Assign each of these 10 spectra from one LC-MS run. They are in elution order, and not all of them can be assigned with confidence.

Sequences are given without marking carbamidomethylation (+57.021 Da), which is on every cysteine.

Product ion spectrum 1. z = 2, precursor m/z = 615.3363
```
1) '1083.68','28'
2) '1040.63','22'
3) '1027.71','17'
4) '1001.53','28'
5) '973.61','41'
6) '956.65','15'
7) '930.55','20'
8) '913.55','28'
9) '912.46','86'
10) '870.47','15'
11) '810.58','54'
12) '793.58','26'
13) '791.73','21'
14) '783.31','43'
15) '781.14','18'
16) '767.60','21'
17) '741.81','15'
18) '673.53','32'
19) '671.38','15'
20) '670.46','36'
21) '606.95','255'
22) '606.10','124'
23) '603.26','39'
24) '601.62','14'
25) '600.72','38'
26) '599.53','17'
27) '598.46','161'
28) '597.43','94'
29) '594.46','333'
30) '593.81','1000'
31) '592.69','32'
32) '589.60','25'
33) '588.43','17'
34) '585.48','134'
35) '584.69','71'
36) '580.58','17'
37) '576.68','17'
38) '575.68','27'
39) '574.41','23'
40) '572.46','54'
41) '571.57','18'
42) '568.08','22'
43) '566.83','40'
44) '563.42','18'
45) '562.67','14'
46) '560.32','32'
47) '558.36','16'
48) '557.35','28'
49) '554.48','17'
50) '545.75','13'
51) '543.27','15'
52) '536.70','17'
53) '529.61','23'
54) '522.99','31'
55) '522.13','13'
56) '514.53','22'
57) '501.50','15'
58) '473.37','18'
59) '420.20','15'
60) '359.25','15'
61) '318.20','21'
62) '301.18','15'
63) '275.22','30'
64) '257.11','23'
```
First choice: NAAYHIIEK[Carbamyl]K 85%
Modifications: carbamylation on K9 | Calculated mass: 1228.6564 Da | Explained intensity: 18% | Protein: L-lactate dehydrogenase (ldh, P13714) | Organism: Bacillus subtilis | Neutral mass: 1228.658 Da
Assignments: 318.20 = y2 | 560.32 = y4 | 673.53 = y5 | 810.58 = y6 | 973.61 = y7 | 522.99 = y8²⁺ | 257.11 = b3 | 557.35 = b5 | 670.46 = b6 | 783.31 = b7 | 912.46 = b8 | 1083.68 = b9 | 793.58 = y6-NH3 | 606.10 = parent-H2O²⁺ | 671.38 = b6+i | 913.55 = b8+i

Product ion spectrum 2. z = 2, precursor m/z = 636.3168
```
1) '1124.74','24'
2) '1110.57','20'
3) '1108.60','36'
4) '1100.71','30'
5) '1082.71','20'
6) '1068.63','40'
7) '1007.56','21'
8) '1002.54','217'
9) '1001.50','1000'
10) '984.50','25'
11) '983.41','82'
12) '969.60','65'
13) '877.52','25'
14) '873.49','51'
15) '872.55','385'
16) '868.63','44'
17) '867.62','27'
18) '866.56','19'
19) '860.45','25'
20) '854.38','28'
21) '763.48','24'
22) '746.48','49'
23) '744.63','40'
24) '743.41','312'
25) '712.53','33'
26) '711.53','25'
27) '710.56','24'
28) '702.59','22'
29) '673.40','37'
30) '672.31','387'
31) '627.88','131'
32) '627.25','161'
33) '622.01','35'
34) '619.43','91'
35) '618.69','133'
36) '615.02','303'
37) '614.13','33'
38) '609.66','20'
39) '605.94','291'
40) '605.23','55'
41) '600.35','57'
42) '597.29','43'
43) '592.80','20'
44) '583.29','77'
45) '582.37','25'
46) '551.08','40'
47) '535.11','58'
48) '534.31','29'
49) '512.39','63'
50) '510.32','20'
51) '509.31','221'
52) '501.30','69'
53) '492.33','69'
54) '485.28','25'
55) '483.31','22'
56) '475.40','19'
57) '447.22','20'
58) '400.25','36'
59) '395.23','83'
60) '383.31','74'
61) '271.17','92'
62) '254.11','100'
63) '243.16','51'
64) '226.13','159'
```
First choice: [Carbamyl]-KVEEAYNFTK 65% / K[Carbamyl]VEEAYNFTK 25%
Too few site-determining ions to place the modification firmly.
Protein: Small ribosomal subunit protein uS2 (rpsB, P21464) | Organism: Bacillus subtilis | Neutral mass: 1270.619 Da
Assignments (best match): 395.23 = y3 | 509.31 = y4 | 672.31 = y5 | 743.41 = y6 | 872.55 = y7 | 1001.50 = y8 | 1100.71 = y9 | 271.17 = b2 | 400.25 = b3 | 600.35 = b5 | 763.48 = b6 | 877.52 = b7 | 854.38 = y7-H2O | 983.41 = y8-H2O | 254.11 = b2-NH3 | 383.31 = b3-NH3 | 512.39 = b4-NH3 | 582.37 = b5-H2O | 583.29 = b5-NH3 | 860.45 = b7-NH3 | 1007.56 = b8-NH3 | 1108.60 = b9-NH3 | 243.16 = a2 | 627.25 = parent-H2O²⁺ | 510.32 = y4+i | 673.40 = y5+i | 873.49 = y7+i | 1002.54 = y8+i

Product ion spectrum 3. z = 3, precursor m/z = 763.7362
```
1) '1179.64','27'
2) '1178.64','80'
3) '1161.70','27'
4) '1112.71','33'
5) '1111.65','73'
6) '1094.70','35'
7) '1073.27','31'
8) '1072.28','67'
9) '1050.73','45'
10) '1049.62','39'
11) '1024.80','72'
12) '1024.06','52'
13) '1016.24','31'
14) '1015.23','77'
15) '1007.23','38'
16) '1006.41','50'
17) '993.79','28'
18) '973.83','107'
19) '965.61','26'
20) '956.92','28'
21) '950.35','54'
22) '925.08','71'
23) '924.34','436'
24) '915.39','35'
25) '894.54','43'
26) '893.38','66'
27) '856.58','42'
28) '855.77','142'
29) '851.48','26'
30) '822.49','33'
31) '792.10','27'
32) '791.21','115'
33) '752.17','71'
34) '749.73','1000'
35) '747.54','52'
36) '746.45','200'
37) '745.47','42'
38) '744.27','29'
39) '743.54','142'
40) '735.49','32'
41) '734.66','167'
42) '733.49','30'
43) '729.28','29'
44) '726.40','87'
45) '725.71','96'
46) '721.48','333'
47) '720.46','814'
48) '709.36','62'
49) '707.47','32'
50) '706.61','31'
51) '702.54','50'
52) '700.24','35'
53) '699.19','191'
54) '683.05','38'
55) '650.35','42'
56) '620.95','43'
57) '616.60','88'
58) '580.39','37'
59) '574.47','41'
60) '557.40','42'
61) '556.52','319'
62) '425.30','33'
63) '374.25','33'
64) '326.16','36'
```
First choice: [Carbamyl]-AGATVHELAGVEPNPRVSTVNK 80%
Neutral mass: 2288.187 Da
Assignments: 1111.65 = y10 | 556.52 = y10²⁺ | 620.95 = y11²⁺ | 699.19 = y13²⁺ | 734.66 = y14²⁺ | 791.21 = y15²⁺ | 855.77 = y16²⁺ | 924.34 = y17²⁺ | 616.60 = y17³⁺ | 973.83 = y18²⁺ | 1024.06 = y19²⁺ | 580.39 = b6 | 709.36 = b7 | 822.49 = b8 | 893.38 = b9 | 1049.62 = b11 | 1178.64 = b12 | 326.16 = b4-H2O | 725.71 = y21³⁺ or y14-H2O²⁺ | 894.54 = b9+i | 1112.71 = y10+i | 1179.64 = b12+i

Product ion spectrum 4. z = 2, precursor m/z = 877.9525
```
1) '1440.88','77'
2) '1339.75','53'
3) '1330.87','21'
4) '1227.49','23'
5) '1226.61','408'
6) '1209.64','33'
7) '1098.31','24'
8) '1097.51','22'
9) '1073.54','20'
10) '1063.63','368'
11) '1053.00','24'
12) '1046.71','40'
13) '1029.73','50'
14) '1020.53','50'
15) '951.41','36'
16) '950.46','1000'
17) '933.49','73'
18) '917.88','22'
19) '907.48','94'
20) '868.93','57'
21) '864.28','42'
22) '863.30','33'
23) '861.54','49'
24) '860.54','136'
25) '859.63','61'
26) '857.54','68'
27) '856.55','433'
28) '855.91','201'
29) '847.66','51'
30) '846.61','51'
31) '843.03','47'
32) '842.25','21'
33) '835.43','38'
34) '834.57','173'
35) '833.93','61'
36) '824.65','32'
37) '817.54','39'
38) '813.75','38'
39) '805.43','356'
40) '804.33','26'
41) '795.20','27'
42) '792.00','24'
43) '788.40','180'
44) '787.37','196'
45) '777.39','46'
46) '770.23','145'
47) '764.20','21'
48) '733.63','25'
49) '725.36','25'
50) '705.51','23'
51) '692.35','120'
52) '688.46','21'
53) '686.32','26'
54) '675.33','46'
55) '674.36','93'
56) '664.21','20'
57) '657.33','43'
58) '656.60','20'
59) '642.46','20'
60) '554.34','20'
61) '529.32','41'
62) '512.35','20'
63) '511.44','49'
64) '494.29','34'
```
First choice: TNVTLYIPQK[Carbamyl]EYDK 85%
Modifications: carbamylation on K10 | Calculated mass: 1753.8887 Da | Explained intensity: 55% | Protein: Uncharacterized protein YvlB (yvlB, O34628) | Organism: Bacillus subtilis | Neutral mass: 1753.890 Da
Assignments: 554.34 = y4 | 725.36 = y5 | 950.46 = y7 | 1063.63 = y8 | 1226.61 = y9 | 1339.75 = y10 | 1440.88 = y11 | 770.23 = y12²⁺ | 529.32 = b5 | 692.35 = b6 | 805.43 = b7 | 933.49 = y7-NH3 | 1209.64 = y9-NH3 | 674.36 = b6-H2O | 787.37 = b7-H2O | 868.93 = parent-H2O²⁺ | 951.41 = y7+i | 1227.49 = y9+i

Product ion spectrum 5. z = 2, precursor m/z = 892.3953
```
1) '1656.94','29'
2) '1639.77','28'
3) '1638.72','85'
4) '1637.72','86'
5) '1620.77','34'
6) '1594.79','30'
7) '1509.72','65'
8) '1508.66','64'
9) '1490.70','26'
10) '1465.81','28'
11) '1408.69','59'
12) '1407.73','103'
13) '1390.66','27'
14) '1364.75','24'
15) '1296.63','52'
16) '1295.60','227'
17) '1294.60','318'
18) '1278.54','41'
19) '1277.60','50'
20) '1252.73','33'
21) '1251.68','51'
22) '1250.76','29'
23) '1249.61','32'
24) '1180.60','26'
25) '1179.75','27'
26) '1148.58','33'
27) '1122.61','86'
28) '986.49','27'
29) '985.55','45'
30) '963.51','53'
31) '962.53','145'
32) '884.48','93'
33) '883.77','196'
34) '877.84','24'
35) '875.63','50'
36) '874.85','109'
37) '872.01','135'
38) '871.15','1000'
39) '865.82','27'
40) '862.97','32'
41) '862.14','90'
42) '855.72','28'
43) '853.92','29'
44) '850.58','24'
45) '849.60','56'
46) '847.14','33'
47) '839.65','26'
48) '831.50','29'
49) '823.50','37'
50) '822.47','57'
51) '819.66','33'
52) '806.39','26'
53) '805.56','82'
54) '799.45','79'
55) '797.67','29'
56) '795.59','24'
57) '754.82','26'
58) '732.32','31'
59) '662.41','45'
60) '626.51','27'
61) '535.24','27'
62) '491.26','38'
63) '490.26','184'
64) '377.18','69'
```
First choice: [Carbamyl]-MFGRTYYCGDITEK 90%
Modifications: carbamylation on the N-terminus | Calculated mass: 1782.7705 Da | Explained intensity: 51% | Protein: Aspartate--tRNA(Asp/Asn) ligase (aspS, O32038) | Organism: Bacillus subtilis | Neutral mass: 1782.776 Da
Assignments: 377.18 = y3 | 490.26 = y4 | 662.41 = y6 | 822.47 = y7 | 985.55 = y8 | 1148.58 = y9 | 1249.61 = y10 | 805.56 = y13²⁺ | 535.24 = b4 | 799.45 = b6 | 962.53 = b7 | 1122.61 = b8 | 1294.60 = b10 | 1407.73 = b11 | 1508.66 = b12 | 1637.72 = b13 | 1277.60 = b10-NH3 | 1390.66 = b11-NH3 | 1490.70 = b12-H2O | 1620.77 = b13-NH3 | 883.77 = parent-H2O²⁺ | 491.26 = y4+i | 823.50 = y7+i | 963.51 = b7+i | 986.49 = y8+i | 1250.76 = y10+i | 1278.54 = b10-NH3+i | 1295.60 = b10+i | 1408.69 = b11+i | 1509.72 = b12+i | 1638.72 = b13+i

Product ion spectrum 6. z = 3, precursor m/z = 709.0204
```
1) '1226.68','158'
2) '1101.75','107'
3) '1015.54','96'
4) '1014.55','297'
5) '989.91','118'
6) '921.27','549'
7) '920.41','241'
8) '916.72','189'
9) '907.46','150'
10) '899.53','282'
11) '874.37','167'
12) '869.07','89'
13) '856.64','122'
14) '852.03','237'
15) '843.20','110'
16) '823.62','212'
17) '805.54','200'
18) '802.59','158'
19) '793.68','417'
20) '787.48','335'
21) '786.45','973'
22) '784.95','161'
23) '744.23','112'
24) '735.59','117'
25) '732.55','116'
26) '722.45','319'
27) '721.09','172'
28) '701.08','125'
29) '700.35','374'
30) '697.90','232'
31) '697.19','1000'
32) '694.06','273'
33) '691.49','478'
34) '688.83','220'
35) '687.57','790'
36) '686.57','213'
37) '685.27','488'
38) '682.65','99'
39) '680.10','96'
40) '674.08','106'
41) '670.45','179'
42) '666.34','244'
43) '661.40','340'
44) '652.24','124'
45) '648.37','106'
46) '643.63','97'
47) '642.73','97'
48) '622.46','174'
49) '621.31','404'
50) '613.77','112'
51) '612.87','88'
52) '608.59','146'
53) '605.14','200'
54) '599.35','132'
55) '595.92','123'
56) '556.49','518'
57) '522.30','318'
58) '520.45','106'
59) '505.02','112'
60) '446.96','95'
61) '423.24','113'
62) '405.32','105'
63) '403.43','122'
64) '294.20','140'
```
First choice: [Carbamyl]-LVHEVTTSNSDLTYVEFK 75%
Neutral mass: 2124.039 Da
Assignments: 294.20 = y2 | 423.24 = y3 | 685.27 = y5 | 786.45 = y6 | 899.53 = y7 | 1014.55 = y8 | 608.59 = y10²⁺ | 621.31 = b5 | 722.45 = b6 | 556.49 = b10²⁺ | 1226.68 = b11 | 613.77 = b11²⁺ | 670.45 = b12²⁺ | 721.09 = b13²⁺ | 852.03 = b15²⁺ | 916.72 = b16²⁺ | 989.91 = b17²⁺ | 661.40 = b12-H2O²⁺ | 907.46 = b16-H2O²⁺ | 522.30 = y4 or b4 | 802.59 = y14²⁺ or b14²⁺ | 622.46 = b5+i | 787.48 = y6+i | 1015.54 = y8+i

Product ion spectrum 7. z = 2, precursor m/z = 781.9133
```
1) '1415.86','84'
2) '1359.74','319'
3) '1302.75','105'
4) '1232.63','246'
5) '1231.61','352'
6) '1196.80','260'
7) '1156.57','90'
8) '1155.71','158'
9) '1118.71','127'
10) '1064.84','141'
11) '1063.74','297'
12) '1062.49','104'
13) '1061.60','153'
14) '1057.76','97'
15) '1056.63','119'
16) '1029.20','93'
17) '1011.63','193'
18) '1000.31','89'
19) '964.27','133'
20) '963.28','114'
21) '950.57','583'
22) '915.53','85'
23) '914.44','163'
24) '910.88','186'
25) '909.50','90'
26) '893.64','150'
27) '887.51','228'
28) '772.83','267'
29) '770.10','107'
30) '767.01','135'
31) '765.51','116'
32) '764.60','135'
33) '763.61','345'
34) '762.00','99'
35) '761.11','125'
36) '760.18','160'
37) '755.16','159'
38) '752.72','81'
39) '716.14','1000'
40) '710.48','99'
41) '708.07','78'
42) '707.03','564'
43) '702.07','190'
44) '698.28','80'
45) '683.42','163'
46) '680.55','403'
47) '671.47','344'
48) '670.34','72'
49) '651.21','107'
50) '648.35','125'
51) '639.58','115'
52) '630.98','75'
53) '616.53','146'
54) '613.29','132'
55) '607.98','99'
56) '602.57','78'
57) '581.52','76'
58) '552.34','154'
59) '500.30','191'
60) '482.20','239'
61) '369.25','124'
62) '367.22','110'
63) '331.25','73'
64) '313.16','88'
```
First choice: [Carbamyl]-EITLLGQNVNAYGK 90%
Modifications: carbamylation on the N-terminus | Calculated mass: 1561.8100 Da | Explained intensity: 26% | Protein: tRNA-2-methylthio-N(6)-dimethylallyladenosine synthase (miaB, O31778) | Organism: Bacillus subtilis | Neutral mass: 1561.812 Da
Assignments: 367.22 = y3 | 552.34 = y5 | 765.51 = y7 | 893.64 = y8 | 950.57 = y9 | 1063.74 = y10 | 639.58 = y12²⁺ | 500.30 = b4 | 613.29 = b5 | 670.34 = b6 | 1011.63 = b9 | 1196.80 = b11 | 1359.74 = b12 | 369.25 = b3-H2O | 1064.84 = y10+i

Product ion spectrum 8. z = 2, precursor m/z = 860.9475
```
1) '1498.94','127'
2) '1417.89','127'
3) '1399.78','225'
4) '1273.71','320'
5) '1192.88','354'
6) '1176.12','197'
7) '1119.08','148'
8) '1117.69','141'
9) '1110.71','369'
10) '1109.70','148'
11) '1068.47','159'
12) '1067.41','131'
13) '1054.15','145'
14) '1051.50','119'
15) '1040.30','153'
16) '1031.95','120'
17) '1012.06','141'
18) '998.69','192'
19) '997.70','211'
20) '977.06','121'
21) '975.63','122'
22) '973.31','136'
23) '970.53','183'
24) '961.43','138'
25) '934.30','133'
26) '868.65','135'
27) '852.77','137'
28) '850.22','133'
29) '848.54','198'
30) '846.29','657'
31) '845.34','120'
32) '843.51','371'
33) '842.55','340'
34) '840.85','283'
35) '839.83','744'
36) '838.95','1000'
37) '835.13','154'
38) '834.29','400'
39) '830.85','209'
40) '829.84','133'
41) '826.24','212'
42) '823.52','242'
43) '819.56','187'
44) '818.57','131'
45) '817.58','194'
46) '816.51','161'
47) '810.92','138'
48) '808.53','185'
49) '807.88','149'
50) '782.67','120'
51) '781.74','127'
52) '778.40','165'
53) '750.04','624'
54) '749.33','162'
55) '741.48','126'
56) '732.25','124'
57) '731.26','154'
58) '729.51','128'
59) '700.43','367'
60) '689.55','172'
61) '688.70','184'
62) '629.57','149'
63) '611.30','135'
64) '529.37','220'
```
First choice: [Carbamyl]-IIMKPLEELYGSVEG 90%
Modifications: carbamylation on the N-terminus | Calculated mass: 1719.8753 Da | Explained intensity: 16% | Protein: UPF0342 protein YheA (yheA, O07542) | Organism: Bacillus subtilis | Neutral mass: 1719.880 Da
Assignments: 611.30 = y6 | 1192.88 = y11 | 529.37 = b4 | 868.65 = b7 | 997.70 = b8 | 1110.71 = b9 | 1273.71 = b10 | 1417.89 = b12 | 1399.78 = b12-H2O | 1498.94 = b13-H2O

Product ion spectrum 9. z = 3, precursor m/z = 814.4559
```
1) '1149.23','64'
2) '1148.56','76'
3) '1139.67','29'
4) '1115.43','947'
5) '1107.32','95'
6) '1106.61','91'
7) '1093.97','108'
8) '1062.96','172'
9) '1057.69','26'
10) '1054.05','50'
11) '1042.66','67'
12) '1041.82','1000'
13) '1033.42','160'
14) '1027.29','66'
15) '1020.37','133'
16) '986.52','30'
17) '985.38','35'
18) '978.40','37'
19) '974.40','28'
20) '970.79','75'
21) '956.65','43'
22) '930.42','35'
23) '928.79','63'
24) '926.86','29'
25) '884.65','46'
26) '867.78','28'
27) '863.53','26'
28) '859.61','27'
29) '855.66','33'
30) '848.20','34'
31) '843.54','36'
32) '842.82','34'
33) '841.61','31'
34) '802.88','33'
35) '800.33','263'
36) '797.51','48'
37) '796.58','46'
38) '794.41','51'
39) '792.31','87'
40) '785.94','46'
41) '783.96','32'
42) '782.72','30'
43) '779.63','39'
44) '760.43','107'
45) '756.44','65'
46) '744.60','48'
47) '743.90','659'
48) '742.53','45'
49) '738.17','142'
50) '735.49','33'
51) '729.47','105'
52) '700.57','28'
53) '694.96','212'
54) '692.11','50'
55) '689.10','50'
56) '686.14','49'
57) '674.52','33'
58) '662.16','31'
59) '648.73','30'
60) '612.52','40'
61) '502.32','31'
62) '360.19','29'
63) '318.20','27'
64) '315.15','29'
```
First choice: IVFPEGLDERILEAVSK[Carbamyl]LAGNK 85%
Modifications: carbamylation on K17 | Calculated mass: 2440.3326 Da | Explained intensity: 54% | Protein: Phosphate acetyltransferase (pta, P39646) | Organism: Bacillus subtilis | Neutral mass: 2440.346 Da
Assignments: 318.20 = y3 | 502.32 = y5 | 760.43 = y7 | 859.61 = y8 | 930.42 = y9 | 785.94 = y14²⁺ | 1041.82 = y19²⁺ | 694.96 = y19³⁺ | 1115.43 = y20²⁺ | 743.90 = y20³⁺ | 360.19 = b3 | 792.31 = b14²⁺ | 1062.96 = b19²⁺

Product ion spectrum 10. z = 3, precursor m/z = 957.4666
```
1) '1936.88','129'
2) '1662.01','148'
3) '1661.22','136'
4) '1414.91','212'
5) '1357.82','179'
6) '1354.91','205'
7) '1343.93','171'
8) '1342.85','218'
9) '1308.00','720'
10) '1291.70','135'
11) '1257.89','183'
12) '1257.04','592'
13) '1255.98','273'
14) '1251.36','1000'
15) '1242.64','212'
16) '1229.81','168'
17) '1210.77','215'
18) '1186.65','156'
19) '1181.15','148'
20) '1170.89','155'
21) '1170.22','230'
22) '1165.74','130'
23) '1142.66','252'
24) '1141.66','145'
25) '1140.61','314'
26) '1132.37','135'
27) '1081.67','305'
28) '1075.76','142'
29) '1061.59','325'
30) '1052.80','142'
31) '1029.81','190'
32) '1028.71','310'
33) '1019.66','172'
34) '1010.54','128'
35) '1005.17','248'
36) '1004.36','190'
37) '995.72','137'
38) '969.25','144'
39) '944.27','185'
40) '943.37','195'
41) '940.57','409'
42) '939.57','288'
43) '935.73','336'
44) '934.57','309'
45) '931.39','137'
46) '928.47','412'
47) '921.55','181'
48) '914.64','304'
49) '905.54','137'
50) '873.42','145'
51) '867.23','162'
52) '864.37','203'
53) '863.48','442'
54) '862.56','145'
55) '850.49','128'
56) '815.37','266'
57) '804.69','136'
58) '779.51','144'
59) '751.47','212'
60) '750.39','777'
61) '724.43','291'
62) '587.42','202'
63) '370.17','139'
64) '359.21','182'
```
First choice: [Carbamyl]-NVLGDCLLTEALNGFEFALYDIDPK 80%
Neutral mass: 2869.378 Da
Assignments: 359.21 = y3 | 587.42 = y5 | 750.39 = y6 | 863.48 = y7 | 934.57 = y8 | 1081.67 = y9 | 1210.77 = y10 | 1357.82 = y11 | 1414.91 = y12 | 921.55 = y16²⁺ | 1028.71 = y18²⁺ | 1251.36 = y22²⁺ | 1308.00 = y23²⁺ | 370.17 = b3 | 815.37 = b7 | 928.47 = b8 | 1229.81 = b11 | 1342.85 = b12 | 1936.88 = b17 | 969.25 = b17²⁺ | 1004.36 = b18²⁺ | 1142.66 = b20²⁺ | 1257.04 = b22²⁺ | 1019.66 = y18-H2O²⁺ | 1140.61 = b10-H2O | 995.72 = b18-H2O²⁺ | 751.47 = y6+i | 864.37 = y7+i | 1141.66 = b10-H2O+i | 1343.93 = b12+i

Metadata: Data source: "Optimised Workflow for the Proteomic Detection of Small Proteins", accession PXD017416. In terms of species, the sample is from Bacillus subtilis subsp. subtilis str. 168. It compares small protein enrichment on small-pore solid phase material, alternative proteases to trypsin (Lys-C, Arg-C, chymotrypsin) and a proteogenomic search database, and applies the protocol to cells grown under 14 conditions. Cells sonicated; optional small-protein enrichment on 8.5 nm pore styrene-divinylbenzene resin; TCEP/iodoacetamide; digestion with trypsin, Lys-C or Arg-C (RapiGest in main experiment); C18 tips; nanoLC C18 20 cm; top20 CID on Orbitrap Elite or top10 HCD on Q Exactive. The enzyme used for digestion was trypsin. Fragmented by CID. Low-resolution MS/MS; allow 0.5 m/z on fragment masses.